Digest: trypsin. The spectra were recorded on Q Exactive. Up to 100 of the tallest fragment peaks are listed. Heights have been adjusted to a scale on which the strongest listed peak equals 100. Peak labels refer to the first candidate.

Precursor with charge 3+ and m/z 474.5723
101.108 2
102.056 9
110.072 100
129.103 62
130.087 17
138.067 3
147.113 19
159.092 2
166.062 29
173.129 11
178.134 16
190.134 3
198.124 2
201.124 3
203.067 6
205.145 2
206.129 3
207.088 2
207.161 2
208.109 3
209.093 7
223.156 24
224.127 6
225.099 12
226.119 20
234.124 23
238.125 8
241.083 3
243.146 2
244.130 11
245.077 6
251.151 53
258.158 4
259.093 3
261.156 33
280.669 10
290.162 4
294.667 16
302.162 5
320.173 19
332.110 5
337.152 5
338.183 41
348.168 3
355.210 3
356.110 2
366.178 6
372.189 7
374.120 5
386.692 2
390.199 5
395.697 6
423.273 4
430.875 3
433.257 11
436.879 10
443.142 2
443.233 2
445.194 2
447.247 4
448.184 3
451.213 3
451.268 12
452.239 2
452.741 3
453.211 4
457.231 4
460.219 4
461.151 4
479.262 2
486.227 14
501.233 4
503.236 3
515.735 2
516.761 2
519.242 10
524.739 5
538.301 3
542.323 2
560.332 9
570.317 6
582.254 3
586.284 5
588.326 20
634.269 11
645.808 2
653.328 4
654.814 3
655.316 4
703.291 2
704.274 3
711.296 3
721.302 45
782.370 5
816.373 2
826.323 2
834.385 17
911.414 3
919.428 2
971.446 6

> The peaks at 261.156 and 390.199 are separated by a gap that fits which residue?
The gap equals 129.043 and corresponds to glutamate (E), which has a residue mass of 129.043.

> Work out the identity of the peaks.
147.113 y1, 261.156 y2, 390.199 y3, 519.242 y4, 634.269 y5, 721.302 y6, 834.385 y7, 971.446 y8, 486.227 y8²⁺, 586.284 y10²⁺, 654.814 y11²⁺, 436.879 y11³⁺, 251.151 b2, 338.183 b3, 451.268 b4, 588.326 b5, 294.667 b5²⁺, 452.239 b8²⁺, 516.761 b9²⁺, 129.103 y1-H2O, 130.087 y1-NH3, 243.146 y2-H2O, 244.130 y2-NH3, 372.189 y3-H2O, 501.233 y4-H2O, 703.291 y6-H2O, 704.274 y6-NH3, 816.373 y7-H2O, 645.808 y11-H2O²⁺, 320.173 b3-H2O, 433.257 b4-H2O, 570.317 b5-H2O, 443.233 b8-H2O²⁺, 223.156 a2, 423.273 a4, 560.332 a5, 173.129 int(SI-CO), 201.124 int(SI), 203.067 int(SD), 207.088 int(HS-H2O), 225.099 int(HS), 241.083 int(EE-H2O), 245.077 int(DE), 259.093 int(EE), 332.110 int(SDE), 356.110 int(DEE-H2O), 374.120 int(DEE), 445.194 int(LSDE), 453.211 int(HLSD), 461.151 int(SDEE), 101.108 K immonium, 102.056 E immonium, 110.072 H immonium, 452.741 b8²⁺ M+1, 655.316 y11²⁺ M+1

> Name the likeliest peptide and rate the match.
LHSIHLSDEENK
Match confidence: confident
Other candidates: nothing close